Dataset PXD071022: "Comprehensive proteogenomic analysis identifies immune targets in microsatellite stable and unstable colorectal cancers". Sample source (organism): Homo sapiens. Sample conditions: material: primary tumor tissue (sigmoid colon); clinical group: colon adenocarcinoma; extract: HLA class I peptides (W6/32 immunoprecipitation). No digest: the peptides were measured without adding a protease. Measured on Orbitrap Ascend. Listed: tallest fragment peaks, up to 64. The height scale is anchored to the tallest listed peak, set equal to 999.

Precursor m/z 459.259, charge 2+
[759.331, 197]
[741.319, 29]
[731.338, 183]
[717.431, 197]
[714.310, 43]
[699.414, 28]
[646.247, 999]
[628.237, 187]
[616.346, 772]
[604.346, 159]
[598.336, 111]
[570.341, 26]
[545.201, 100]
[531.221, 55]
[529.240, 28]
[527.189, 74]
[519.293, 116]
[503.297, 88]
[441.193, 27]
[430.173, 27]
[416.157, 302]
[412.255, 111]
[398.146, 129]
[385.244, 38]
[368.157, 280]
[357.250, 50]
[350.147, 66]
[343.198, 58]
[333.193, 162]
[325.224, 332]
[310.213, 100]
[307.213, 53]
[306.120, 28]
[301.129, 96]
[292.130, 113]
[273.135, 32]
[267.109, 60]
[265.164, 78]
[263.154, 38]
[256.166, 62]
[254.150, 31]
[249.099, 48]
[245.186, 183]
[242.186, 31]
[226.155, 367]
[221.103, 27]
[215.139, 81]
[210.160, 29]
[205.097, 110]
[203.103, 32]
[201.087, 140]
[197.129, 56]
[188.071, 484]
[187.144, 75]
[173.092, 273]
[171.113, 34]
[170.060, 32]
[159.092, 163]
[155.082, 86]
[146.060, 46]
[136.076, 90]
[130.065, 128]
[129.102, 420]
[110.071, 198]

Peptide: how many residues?
Residues: 8.

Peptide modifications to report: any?
No modification to report.

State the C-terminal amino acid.
W = tryptophan.

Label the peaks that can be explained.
[(205.097, "y1 +W"), (333.193, "y2 +K"), (503.297, "y4 +GI"), (604.346, "y5 +T"), (717.431, "y6 +L"), (201.087, "b2 +AE"), (699.414, "y6-H2O"), (173.092, "a2"), (159.092, "Imm-W")]

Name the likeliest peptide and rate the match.
AELTGIKW
P(correct): 0.99
Probably mixed in: TEHYDIPKVSW, charge 3, m/z 458.89; its peaks: y2 292.130, b3 368.157, y4 519.293, b4 531.221, y5 616.346, b5 646.247, b6 759.331